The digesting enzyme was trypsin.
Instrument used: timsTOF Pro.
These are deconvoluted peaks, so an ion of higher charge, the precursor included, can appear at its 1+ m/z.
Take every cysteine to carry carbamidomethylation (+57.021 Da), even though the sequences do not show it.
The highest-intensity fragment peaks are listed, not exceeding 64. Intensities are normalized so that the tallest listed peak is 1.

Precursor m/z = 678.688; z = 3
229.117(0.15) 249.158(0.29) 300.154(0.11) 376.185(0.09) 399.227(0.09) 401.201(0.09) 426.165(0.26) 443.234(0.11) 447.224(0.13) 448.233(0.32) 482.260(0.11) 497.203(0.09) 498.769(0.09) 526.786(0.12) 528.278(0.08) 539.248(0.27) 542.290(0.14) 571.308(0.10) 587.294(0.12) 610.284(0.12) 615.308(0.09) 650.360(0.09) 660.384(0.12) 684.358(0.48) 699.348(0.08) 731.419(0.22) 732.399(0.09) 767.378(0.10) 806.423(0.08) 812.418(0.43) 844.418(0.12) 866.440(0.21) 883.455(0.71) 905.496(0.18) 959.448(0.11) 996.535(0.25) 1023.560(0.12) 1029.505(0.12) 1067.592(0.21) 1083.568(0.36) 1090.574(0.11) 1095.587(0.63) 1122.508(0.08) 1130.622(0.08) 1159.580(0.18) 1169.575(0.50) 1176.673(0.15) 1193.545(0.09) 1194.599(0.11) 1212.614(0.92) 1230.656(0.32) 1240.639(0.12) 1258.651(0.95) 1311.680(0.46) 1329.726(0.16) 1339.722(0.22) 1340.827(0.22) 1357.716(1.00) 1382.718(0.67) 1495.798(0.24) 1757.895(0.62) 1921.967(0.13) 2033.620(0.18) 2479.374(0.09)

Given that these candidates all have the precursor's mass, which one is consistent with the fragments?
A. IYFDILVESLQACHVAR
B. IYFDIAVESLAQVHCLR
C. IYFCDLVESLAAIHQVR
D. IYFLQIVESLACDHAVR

IYFDIAVESLAQVHCLR, labeled B. Matched b and y ions: 4 for A, 14 for B, 1 for C and 1 for D.

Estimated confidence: 0.99
Peak annotations: 229.117 (int. DI); 249.158 (a2); 300.154 (int. DIA); 376.185 (int. FDI); 401.201 (int. ESLA); 426.165 (int. YFD); 447.224 (int. FDIA); 448.233 (y3); 498.769 (y8++); 539.248 (b4); 542.290 (y9++); 684.358 (y5); 812.418 (y6); 883.455 (y7); 996.535 (y8); 1083.568 (y9); 1194.599 (y10-H2O); 1212.614 (y10); 1311.680 (y11); 1382.718 (y12); 1495.798 (y13); 1757.895 (y15)